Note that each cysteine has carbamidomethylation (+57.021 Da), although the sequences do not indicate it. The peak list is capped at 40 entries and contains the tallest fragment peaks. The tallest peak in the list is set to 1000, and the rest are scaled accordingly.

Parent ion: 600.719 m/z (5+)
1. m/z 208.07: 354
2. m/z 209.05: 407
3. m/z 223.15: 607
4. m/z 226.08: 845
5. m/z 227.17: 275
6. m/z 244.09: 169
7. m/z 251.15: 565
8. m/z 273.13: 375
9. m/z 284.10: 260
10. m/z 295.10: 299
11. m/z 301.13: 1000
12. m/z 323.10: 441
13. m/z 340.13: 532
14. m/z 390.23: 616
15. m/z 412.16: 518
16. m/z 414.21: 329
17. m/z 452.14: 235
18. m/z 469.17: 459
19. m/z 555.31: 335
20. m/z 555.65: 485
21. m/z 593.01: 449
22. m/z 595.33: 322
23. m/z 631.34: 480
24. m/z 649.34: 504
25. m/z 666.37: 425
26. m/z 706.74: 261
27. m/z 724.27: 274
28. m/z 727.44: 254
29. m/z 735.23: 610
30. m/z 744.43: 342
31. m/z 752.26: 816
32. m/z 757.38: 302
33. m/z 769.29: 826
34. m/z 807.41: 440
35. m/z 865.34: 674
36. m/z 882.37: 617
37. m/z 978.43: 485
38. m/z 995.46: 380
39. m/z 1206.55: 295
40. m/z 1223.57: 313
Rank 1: (pyro)-QNNEYHILLDIKTRLEQEIATYRR (firm, 99%)
Elemental formula: C132H211N39O41
Theoretical neutral mass: 2998.5625 Da
Cleavages seen: 12 of 23
From protein: Keratin, type I cytoskeletal 20 (KRT20, P35900)
Protein's organism: Homo sapiens
Order not shown by the fragments: Q1-N2, Y5-H6, K12-E18, T21-R24
What each peak is:
1. m/z 208.07: 354 (b2-H2O)
2. m/z 209.05: 407 (b2-NH3)
3. m/z 223.15: 607 (internal HI-CO)
4. m/z 226.08: 845 (b2)
5. m/z 227.17: 275 (internal IL)
6. m/z 244.09: 169 (internal NE)
7. m/z 251.15: 565 (internal HI)
8. m/z 273.13: 375 (internal YH-CO)
9. m/z 284.10: 260 (none)
10. m/z 295.10: 299 (none)
11. m/z 301.13: 1000 (internal YH)
12. m/z 323.10: 441 (b3-NH3)
13. m/z 340.13: 532 (b3)
14. m/z 390.23: 616 (y6 2+)
15. m/z 412.16: 518 (none)
16. m/z 414.21: 329 (internal YHI)
17. m/z 452.14: 235 (b4-NH3)
18. m/z 469.17: 459 (b4)
19. m/z 555.31: 335 (y13 3+)
20. m/z 555.65: 485 (y13 3+ 13C)
21. m/z 593.01: 449 (y14 3+)
22. m/z 595.33: 322 (y4)
23. m/z 631.34: 480 (y15 3+)
24. m/z 649.34: 504 (y5-NH3)
25. m/z 666.37: 425 (y5)
26. m/z 706.74: 261 (y17 3+)
27. m/z 724.27: 274 (none)
28. m/z 727.44: 254 (none)
29. m/z 735.23: 610 (none)
30. m/z 744.43: 342 (y18 3+)
31. m/z 752.26: 816 (b6-NH3)
32. m/z 757.38: 302 (none)
33. m/z 769.29: 826 (b6)
34. m/z 807.41: 440 (none)
35. m/z 865.34: 674 (b7-NH3)
36. m/z 882.37: 617 (b7)
37. m/z 978.43: 485 (b8-NH3)
38. m/z 995.46: 380 (b8)
39. m/z 1206.55: 295 (b10-NH3)
40. m/z 1223.57: 313 (b10)

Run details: The specimen is from Homo sapiens. Sample details: material: colon mucosa biopsy; clinical group: rheumatoid arthritis, gastrointestinal healthy; method: label-free LC-MS/MS, Q Exactive Plus, positive DDA. Proteins were digested with trypsin. Fragmentation was done with HCD.